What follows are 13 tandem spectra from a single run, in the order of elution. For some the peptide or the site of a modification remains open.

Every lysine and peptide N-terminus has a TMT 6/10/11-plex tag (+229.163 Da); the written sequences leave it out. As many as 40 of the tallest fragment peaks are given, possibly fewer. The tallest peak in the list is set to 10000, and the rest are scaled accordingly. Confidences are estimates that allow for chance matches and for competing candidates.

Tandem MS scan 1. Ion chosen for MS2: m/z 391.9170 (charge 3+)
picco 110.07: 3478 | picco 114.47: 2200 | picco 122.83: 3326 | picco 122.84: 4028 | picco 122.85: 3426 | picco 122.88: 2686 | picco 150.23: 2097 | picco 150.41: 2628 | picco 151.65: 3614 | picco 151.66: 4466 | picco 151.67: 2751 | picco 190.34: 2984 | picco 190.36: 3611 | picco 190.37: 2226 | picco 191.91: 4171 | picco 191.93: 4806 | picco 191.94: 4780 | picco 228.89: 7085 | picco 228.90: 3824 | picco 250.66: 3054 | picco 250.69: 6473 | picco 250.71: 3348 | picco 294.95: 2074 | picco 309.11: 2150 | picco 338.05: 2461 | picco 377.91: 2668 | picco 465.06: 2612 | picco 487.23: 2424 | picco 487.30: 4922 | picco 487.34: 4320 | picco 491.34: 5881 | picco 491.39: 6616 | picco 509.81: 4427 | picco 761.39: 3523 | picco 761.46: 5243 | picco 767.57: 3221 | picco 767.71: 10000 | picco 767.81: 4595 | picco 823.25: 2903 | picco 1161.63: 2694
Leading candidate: no confident match

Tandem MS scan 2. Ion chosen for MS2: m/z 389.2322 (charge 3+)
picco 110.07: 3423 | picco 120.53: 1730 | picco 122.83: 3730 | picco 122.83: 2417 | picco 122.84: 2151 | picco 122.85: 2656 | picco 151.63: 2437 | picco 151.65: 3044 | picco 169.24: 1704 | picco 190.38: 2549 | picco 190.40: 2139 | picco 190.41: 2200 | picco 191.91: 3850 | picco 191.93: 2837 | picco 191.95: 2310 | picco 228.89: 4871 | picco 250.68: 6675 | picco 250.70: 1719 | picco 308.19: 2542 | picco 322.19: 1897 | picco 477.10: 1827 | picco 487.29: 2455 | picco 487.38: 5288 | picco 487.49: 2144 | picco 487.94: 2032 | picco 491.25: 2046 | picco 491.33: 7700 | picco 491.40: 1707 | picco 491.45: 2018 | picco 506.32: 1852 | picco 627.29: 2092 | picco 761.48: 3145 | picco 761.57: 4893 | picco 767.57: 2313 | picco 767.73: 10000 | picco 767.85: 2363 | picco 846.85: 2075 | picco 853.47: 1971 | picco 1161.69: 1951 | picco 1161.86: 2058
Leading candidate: no peptide assigned

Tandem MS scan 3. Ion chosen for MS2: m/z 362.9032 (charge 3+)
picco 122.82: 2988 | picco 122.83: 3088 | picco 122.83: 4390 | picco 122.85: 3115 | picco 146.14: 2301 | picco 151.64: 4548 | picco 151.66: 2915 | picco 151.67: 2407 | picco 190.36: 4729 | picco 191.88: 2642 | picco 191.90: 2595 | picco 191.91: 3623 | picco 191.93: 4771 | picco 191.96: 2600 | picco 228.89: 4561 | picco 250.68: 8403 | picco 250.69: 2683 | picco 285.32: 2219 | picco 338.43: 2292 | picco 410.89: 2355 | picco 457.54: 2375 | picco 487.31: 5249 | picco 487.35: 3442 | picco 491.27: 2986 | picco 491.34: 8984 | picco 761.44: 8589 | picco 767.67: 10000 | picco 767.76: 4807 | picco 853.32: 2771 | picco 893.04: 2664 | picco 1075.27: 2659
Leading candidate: unassigned

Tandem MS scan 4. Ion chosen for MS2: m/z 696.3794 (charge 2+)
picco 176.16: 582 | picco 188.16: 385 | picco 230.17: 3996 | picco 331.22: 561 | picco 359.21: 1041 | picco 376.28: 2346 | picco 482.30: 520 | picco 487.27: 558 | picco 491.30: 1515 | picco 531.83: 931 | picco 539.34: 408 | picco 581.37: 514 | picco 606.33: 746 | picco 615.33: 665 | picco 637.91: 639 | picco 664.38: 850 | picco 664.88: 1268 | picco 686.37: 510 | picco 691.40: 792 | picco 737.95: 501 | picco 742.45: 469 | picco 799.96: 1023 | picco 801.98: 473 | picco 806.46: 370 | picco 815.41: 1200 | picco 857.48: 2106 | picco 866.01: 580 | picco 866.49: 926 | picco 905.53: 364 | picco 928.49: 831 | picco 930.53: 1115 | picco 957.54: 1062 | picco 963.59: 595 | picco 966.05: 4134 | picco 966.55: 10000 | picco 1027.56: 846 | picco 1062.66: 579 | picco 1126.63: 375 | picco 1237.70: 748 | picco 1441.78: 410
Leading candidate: SAAQAGDDAK - 40%; something unlisted - 60%
Assigned peaks: 230.17 = intact tag; 376.28 = y1
Further peaks fit a co-eluting peptide: EQQAELVVKDDK/3 at m/z 697.08, with 487.27 = b2; 491.30 = y2; 606.33 = y3; 615.33 = b3; 686.37 = b4; 815.41 = b5; 928.49 = b6; 963.59 = y4; 1027.56 = b7; 1062.66 = y5; 1126.63 = b8

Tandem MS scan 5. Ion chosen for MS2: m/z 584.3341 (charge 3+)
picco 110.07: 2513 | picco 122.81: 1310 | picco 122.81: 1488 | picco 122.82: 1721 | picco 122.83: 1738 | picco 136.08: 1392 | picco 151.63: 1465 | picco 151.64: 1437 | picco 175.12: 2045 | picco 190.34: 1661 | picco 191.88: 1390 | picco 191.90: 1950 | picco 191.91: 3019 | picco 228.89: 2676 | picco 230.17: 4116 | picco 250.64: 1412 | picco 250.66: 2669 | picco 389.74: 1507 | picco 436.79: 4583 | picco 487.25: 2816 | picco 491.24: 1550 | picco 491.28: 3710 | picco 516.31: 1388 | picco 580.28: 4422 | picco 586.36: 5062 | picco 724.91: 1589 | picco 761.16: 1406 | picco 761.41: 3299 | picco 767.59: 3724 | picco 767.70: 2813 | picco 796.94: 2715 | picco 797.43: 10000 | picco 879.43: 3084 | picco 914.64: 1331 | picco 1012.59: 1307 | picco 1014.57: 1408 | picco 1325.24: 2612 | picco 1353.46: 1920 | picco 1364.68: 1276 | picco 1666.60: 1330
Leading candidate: GIKDLADYNQR - 55%; something unlisted - 45%
Assigned peaks: 586.36 = b7++; 436.79 = b4++; 580.28 = y4; 230.17 = intact tag; 879.43 = y7; 175.12 = y1; 724.91 = b9++; 136.08 = imm. Y

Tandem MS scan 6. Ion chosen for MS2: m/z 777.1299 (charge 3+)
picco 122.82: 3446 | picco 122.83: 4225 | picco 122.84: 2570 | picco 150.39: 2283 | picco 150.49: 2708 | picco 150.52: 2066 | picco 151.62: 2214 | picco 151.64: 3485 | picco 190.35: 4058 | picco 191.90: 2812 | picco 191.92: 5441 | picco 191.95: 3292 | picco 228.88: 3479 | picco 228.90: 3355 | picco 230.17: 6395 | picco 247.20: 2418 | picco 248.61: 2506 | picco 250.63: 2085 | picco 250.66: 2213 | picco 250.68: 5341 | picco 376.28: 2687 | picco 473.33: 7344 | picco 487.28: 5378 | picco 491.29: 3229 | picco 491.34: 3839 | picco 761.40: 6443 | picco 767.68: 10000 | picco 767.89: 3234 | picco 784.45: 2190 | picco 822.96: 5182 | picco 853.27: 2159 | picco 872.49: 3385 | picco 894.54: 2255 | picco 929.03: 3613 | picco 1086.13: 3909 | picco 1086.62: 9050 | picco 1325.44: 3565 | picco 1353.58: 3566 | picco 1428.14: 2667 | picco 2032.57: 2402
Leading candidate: NAQAAVATTKDDVIPK - 70%; something unlisted - 30%
Assigned peaks: 473.33 = y2; 230.17 = intact tag; 822.96 = b12++; 929.03 = b14++; 872.49 = b13++; 376.28 = y1; 784.45 = b6

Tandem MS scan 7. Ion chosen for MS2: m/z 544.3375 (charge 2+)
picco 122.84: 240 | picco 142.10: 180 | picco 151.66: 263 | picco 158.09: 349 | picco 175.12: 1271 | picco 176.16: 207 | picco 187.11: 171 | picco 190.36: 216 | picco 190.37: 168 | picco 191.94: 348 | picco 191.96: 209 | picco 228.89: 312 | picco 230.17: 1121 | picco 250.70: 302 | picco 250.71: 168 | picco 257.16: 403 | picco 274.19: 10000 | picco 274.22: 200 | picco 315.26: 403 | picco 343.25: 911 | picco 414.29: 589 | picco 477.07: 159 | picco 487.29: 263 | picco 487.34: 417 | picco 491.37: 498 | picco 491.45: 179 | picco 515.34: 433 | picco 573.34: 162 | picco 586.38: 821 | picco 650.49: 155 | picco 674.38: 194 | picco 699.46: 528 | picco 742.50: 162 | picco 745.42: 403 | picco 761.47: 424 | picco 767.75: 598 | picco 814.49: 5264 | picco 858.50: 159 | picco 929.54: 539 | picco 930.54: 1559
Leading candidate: LATALDVR - 95%
Chemical formula: C45[13C]4H87N12[15N]O14
Calculated monoisotopic mass: 1086.6600 Da
Intensity explained: 74%
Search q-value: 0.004
Assigned peaks: 274.19 = y2; 814.49 = b6; 175.12 = y1; 230.17 = intact tag; 343.25 = b1; 586.38 = b4; 414.29 = b2; 699.46 = b5; 515.34 = b3; 315.26 = a1; 257.16 = y2-NH3; 745.42 = y7; 158.09 = y1-NH3; 674.38 = y6; 573.34 = y5

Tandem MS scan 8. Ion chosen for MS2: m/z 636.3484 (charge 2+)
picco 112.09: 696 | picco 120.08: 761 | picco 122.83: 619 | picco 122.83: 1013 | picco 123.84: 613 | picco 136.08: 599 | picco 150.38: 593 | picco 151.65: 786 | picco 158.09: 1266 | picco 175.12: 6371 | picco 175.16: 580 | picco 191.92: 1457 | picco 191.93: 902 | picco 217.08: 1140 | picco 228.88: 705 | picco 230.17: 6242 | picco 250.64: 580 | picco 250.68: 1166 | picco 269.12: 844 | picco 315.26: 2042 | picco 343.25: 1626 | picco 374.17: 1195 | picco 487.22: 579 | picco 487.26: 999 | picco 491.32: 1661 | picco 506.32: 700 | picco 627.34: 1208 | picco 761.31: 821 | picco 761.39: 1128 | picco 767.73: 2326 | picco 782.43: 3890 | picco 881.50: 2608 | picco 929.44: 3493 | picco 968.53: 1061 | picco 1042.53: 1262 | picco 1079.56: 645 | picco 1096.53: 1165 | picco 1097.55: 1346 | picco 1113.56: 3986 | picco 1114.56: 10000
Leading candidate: IYEFVSER - 90%
Chemical formula: C56[13C]4H91N12[15N]O17
Calculated monoisotopic mass: 1270.6760 Da
Intensity explained: 49%
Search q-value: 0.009
Assigned peaks: 175.12 = y1; 230.17 = intact tag; 782.43 = b4; 929.44 = y7; 881.50 = b5; 315.26 = a1; 343.25 = b1; 158.09 = y1-NH3; 627.34 = prec-H2O++; 374.17 = y3-NH3; 968.53 = b6; 120.08 = imm. F; 506.32 = b2; 112.09 = imm. R-NH3; 1079.56 = b7-H2O; 136.08 = imm. Y

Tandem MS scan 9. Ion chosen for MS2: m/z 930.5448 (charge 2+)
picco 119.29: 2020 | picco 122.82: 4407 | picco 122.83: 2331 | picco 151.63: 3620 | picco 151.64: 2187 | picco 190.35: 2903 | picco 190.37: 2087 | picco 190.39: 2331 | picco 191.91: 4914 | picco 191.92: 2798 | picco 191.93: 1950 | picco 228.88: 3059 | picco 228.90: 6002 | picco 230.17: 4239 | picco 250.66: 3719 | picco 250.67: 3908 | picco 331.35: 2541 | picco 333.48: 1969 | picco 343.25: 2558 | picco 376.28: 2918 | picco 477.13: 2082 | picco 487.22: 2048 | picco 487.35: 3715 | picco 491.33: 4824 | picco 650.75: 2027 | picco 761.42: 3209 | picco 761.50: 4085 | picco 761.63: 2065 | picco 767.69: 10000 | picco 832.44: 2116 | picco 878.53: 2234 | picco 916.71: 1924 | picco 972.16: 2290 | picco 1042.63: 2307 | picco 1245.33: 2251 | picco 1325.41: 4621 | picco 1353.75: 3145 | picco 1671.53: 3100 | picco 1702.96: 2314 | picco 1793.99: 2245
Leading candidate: no reliable match

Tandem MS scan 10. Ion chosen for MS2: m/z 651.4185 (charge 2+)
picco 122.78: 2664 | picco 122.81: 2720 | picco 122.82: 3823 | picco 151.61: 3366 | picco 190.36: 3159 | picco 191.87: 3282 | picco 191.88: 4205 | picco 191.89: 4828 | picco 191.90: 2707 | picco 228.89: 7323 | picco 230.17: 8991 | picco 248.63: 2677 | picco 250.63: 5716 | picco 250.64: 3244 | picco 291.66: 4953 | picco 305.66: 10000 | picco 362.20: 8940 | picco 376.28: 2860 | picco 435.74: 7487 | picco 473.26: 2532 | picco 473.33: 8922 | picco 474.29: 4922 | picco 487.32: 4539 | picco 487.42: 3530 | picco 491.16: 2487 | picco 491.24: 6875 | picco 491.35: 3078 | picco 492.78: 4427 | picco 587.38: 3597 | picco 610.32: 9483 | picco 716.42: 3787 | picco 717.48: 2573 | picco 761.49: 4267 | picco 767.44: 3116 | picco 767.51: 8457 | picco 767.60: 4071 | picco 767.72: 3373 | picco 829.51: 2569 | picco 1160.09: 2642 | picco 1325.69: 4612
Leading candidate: MIIEIPK - 70%; something unlisted - 30%
Assigned peaks: 230.17 = intact tag; 473.33 = y2; 474.29 = b2; 716.42 = b4; 587.38 = b3; 376.28 = y1; 829.51 = b5

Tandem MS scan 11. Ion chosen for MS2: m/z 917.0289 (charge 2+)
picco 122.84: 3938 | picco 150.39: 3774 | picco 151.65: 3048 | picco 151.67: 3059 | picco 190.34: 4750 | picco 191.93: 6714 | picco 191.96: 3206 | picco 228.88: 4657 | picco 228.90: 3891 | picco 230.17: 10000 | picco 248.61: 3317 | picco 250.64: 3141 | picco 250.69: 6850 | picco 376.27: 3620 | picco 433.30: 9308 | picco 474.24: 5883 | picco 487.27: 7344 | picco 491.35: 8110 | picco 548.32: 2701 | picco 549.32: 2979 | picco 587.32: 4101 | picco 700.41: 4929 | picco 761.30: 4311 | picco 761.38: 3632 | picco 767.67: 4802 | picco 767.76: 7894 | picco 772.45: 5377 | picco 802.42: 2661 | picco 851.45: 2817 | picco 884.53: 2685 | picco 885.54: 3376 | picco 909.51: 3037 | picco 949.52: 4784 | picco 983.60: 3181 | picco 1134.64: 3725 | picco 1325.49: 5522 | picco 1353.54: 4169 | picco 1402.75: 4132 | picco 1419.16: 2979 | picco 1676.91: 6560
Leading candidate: DEILAIVGESGSGK - 85%; something unlisted - 15%
Chemical formula: C74[13C]8H139N17[15N]2O27
Calculated monoisotopic mass: 1832.0297 Da
Intensity explained: 26%
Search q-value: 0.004
Assigned peaks: 230.17 = intact tag; 433.30 = y2; 474.24 = b2; 700.41 = b4; 949.52 = y8; 587.32 = b3; 376.27 = y1; 983.60 = b7; 884.53 = b6

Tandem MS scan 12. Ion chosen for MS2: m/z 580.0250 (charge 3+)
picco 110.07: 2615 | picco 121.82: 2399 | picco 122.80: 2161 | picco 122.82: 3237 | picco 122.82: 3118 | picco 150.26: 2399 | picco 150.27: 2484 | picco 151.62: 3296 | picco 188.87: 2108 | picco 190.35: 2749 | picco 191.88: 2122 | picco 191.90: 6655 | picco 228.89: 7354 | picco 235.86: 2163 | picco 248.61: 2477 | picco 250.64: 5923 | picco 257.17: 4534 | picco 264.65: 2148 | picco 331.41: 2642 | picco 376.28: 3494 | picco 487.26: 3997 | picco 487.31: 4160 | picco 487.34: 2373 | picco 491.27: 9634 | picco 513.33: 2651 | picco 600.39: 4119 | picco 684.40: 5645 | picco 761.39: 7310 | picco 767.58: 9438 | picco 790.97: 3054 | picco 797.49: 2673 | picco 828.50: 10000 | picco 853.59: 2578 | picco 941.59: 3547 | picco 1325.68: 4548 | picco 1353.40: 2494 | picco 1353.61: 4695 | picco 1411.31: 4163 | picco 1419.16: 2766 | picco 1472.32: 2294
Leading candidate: GITVLDLLGNHK - 85%; something unlisted - 15%
Chemical formula: C73[13C]8H138N18[15N]2O21
Calculated monoisotopic mass: 1737.0554 Da
Intensity explained: 25%
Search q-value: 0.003
Assigned peaks: 828.50 = b6; 684.40 = y4; 257.17 = y2++; 600.39 = b4; 941.59 = b7; 376.28 = y1; 797.49 = y5; 513.33 = y2; 110.07 = imm. H

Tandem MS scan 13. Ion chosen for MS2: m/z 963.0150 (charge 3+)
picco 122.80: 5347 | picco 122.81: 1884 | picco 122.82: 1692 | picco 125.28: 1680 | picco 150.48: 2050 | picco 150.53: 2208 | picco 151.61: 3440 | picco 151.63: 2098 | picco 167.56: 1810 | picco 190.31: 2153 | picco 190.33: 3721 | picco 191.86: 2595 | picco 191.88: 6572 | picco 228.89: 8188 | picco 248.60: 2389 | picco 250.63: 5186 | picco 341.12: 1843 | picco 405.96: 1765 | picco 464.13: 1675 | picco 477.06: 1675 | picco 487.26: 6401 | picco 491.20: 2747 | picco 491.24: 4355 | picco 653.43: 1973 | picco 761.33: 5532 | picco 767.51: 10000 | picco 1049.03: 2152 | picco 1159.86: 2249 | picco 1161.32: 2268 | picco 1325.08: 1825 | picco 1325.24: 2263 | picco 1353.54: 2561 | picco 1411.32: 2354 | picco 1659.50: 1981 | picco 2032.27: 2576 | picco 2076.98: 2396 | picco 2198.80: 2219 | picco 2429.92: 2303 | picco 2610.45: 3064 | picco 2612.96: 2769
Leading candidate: none found

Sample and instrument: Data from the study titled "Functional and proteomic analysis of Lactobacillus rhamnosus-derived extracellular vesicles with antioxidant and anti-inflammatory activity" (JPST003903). Sample origin: Lacticaseibacillus rhamnosus. Experimental condition: strain: BS-Pro-8 (KCTC 15876BP); material: bacterial vesicles (extracellular vesicles and cell-derived vesicles, pooled); method: TMT 6-plex, nano-LC C18, Orbitrap Exploris 480; tmt channels: extracellular vesicles and cell-derived vesicles. enzyme=trypsin. Acquired with HCD fragmentation.